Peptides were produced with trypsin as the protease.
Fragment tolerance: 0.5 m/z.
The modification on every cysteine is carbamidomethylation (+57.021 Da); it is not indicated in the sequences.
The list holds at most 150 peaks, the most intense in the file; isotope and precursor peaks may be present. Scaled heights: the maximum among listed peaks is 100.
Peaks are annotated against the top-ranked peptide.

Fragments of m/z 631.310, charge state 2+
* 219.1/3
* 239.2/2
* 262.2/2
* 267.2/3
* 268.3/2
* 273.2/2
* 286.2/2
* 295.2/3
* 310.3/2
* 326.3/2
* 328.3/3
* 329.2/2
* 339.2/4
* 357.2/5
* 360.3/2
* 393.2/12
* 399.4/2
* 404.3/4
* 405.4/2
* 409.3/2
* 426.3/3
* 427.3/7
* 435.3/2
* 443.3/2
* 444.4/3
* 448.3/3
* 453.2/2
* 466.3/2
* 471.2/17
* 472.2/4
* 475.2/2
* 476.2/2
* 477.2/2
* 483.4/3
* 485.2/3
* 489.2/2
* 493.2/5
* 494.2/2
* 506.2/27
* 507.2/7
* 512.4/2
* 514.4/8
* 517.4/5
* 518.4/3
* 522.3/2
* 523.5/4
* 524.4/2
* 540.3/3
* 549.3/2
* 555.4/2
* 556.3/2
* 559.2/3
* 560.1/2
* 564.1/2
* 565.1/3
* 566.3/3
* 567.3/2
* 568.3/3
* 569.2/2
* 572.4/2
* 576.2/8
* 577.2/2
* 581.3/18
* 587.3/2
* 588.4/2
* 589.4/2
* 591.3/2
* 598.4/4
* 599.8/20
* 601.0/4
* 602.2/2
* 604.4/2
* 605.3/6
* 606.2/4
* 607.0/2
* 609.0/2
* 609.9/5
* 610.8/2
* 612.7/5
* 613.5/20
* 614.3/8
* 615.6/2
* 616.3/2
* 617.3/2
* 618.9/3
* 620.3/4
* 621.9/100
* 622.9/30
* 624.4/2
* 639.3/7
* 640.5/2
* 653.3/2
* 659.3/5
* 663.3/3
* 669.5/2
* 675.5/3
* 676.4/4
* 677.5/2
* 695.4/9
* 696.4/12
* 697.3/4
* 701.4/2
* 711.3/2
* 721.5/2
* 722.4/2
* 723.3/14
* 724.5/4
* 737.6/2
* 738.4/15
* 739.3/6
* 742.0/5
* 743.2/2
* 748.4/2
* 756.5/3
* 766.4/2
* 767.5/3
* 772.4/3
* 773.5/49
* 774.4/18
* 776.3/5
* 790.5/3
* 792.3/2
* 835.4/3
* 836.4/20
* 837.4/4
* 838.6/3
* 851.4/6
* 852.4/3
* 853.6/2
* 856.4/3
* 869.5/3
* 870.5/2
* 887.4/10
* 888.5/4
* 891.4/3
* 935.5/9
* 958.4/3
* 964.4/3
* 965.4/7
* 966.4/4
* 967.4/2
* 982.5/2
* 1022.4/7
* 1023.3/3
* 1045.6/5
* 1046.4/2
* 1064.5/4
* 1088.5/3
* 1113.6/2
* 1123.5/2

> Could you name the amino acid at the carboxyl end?
Lysine, i.e. K.

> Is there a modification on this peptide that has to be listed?
No modification to report.

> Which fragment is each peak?
b3-H2O at 286.2, y3 at 393.2, b5-H2O at 471.2, y4 at 506.2, y4 isotope at 507.2, b6-H2O at 568.3, y5 at 605.3, p-H2O++ at 621.9, b7-H2O at 639.3, b7-H2O isotope at 640.5, y6 at 676.4, y6 isotope at 677.5, b8-H2O at 738.4, y7 at 773.5, y7 isotope at 774.4, y8 at 887.4, y8 isotope at 888.5, y9 at 958.4, y10 at 1045.6, y10 isotope at 1046.4

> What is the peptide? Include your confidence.
ESSANPAVIMDK, 99%

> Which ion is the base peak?
m/z 621.9 is identified as p-H2O++, representing the whole peptide after loss of water.